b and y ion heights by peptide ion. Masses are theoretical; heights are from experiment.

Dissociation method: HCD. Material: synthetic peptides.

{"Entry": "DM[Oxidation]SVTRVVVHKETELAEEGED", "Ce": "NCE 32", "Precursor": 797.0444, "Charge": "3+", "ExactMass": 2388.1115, "msms": [[134.045,85,"y1"],[263.070,20,"b2"],[263.087,22,"y2"],[320.109,40,"y3"],[350.102,12,"b3"],[353.663,12,"b6²⁺"],[403.197,8,"b7²⁺"],[449.151,27,"y4"],[452.731,5,"b8²⁺"],[570.795,12,"b10²⁺"],[578.194,8,"y5"],[634.843,38,"b11²⁺"],[699.364,22,"b12²⁺"],[706.319,8,"b6"],[749.888,15,"b13²⁺"],[805.387,43,"b7"],[814.409,60,"b14²⁺"],[870.951,80,"b15²⁺"],[904.456,50,"b8"],[906.470,100,"b16²⁺"],[920.458,8,"y16²⁺"],[970.982,77,"y17²⁺"],[1003.524,100,"b9"],[1035.512,27,"b18²⁺"],[1064.032,35,"y19²⁺"],[1140.583,50,"b10"]]}

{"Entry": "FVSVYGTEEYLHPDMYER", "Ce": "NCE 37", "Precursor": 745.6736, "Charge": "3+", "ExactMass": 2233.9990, "msms": [[175.119,21,"y1"],[247.144,31,"b2"],[304.162,3,"y2"],[334.176,14,"b3"],[467.225,5,"y3"],[474.206,6,"y7²⁺"],[598.265,36,"y4"],[713.292,10,"y5"],[741.322,4,"y11²⁺"],[810.345,100,"y6"],[820.357,7,"y13²⁺"],[901.888,4,"y14²⁺"],[947.404,41,"y7"],[1060.488,23,"y8"],[1223.551,12,"y9"],[1352.594,10,"y10"],[1481.637,5,"y11"],[1639.706,4,"y13"]]}

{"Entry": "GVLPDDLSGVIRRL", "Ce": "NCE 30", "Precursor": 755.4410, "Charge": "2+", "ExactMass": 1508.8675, "msms": [[457.301,100,"y8²⁺"],[514.814,75,"y9²⁺"],[620.854,62,"y11²⁺"],[677.396,12,"y12²⁺"]]}

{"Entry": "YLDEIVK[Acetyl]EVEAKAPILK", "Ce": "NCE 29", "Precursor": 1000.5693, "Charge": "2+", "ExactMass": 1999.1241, "msms": [[147.113,23,"y1"],[260.197,48,"y2"],[277.155,28,"b2"],[392.182,38,"b3"],[470.334,100,"y4"],[521.224,93,"b4"],[541.371,63,"y5"],[634.308,39,"b5"],[669.466,34,"y6"],[733.377,13,"b6"],[740.503,40,"y7"],[862.496,25,"y15²⁺"],[869.545,49,"y8"],[903.482,11,"b7"],[968.614,50,"y9"],[1032.525,25,"b8"],[1097.656,71,"y10"],[1131.593,11,"b9"],[1267.762,87,"y11"],[1366.830,72,"y12"],[1530.805,12,"b13"]]}

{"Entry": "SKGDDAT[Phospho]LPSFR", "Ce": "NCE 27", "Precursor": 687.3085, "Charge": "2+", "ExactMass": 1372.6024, "msms": [[175.119,10,"y1"],[216.134,49,"b2"],[388.183,18,"b4"],[409.219,4,"y3"],[503.210,24,"b5"],[506.272,100,"y4"],[574.247,16,"b6"],[619.356,45,"y5"],[643.792,10,"y11²⁺"],[755.261,4,"b7"],[800.370,6,"y6"],[868.345,12,"b8"],[871.407,9,"y7"],[986.434,11,"y8"],[1101.461,6,"y9"],[1158.483,53,"y10"]]}

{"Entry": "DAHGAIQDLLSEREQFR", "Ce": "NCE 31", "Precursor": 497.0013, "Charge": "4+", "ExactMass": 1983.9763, "msms": [[175.119,7,"y1"],[283.140,2,"b6²⁺"],[324.130,6,"b3"],[347.169,3,"b7²⁺"],[368.198,10,"y5²⁺"],[381.152,8,"b4"],[404.683,4,"b8²⁺"],[432.720,6,"y6²⁺"],[450.246,2,"y3"],[452.189,37,"b5"],[476.236,67,"y7²⁺"],[532.778,100,"y8²⁺"],[561.283,1,"b11²⁺"],[565.273,26,"b6"],[579.289,4,"y4"],[589.320,37,"y9²⁺"],[646.833,69,"y10²⁺"],[693.331,5,"b7"],[710.863,10,"y11²⁺"],[808.358,28,"b8"],[921.442,4,"b9"]]}

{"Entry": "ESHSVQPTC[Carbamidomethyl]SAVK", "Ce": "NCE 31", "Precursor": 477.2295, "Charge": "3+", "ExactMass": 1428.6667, "msms": [[147.113,27,"y1"],[159.113,6,"y3²⁺"],[246.181,12,"y2"],[317.218,6,"y3"],[334.654,4,"b6²⁺"],[354.141,11,"b3"],[381.694,32,"y7²⁺"],[383.180,3,"b7²⁺"],[404.250,21,"y4"],[441.173,16,"b4"],[540.241,21,"b5"],[564.281,50,"y5"],[665.329,28,"y6"],[668.300,20,"b6"],[762.381,100,"y7"]]}

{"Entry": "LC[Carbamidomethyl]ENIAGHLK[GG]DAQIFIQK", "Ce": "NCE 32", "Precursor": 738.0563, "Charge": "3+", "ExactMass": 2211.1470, "msms": [[147.113,40,"y1"],[268.166,12,"y4²⁺"],[274.122,79,"b2"],[275.171,57,"y2"],[388.255,44,"y3"],[403.165,20,"b3"],[517.208,18,"b4"],[535.324,56,"y4"],[630.292,13,"b5"],[648.408,20,"y5"],[727.909,32,"y11²⁺"],[756.420,36,"y12²⁺"],[791.939,94,"y13²⁺"],[847.504,20,"y7"],[848.481,39,"y14²⁺"],[895.409,17,"b8"],[905.502,66,"y15²⁺"],[962.531,36,"y8"],[970.023,100,"y16²⁺"],[1050.039,63,"y17²⁺"],[1204.668,36,"y9"],[1317.753,16,"y10"]]}